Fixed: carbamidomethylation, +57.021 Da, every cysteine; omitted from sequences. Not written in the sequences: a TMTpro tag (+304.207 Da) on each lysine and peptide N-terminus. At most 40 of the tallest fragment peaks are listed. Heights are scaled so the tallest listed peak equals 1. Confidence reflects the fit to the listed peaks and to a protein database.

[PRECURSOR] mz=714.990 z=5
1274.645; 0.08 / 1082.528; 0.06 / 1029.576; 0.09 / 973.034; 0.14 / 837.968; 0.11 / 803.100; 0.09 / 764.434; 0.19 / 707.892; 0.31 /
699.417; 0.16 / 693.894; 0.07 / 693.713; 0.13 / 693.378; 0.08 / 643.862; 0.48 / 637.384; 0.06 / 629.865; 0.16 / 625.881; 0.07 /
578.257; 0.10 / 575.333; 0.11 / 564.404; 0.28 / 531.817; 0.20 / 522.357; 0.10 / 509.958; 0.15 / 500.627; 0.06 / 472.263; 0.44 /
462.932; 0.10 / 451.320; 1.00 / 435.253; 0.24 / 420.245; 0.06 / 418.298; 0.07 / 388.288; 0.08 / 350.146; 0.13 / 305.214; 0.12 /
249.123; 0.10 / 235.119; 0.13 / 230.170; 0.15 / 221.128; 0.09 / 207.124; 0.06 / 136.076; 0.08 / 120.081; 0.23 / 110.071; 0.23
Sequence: IIRYPDSHQLFVGNLPHDIDENELK 99%
Modified residues: only the fixed ones
Calculated mass: 3569.9128 Da
Share of listed intensity explained: 72%
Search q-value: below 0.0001
Protein match: Ras GTPase-activating protein-binding protein 2 (G3BP2, Q9UN86)
Location: 324-348
Taxon: Homo sapiens
Fragment assignments:
imm. H: 110.071
imm. F: 120.081
imm. Y: 136.076
PH-CO internal: 207.124
PH internal: 235.119
cleaved tag: 305.214
PHD internal: 350.146
b1: 418.298
y1: 451.320
b9 3+: 472.263
b10 3+: 509.958
b6 2+: 531.817
y2: 564.404
b7 2+: 575.333
PHDID internal: 578.257
b8 2+: 643.862
b9 2+: 707.892
b10 2+: 764.434
b18 3+: 803.100
b11 2+: 837.968
b14 2+: 973.034
b15 2+: 1029.576

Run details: The material is from Homo sapiens. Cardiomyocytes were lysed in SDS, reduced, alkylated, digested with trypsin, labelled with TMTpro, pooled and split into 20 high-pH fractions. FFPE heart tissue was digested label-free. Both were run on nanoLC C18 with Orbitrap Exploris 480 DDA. Digestion was done with trypsin. Tandem mass spectra were obtained on Orbitrap Exploris 480 by means of HCD fragmentation.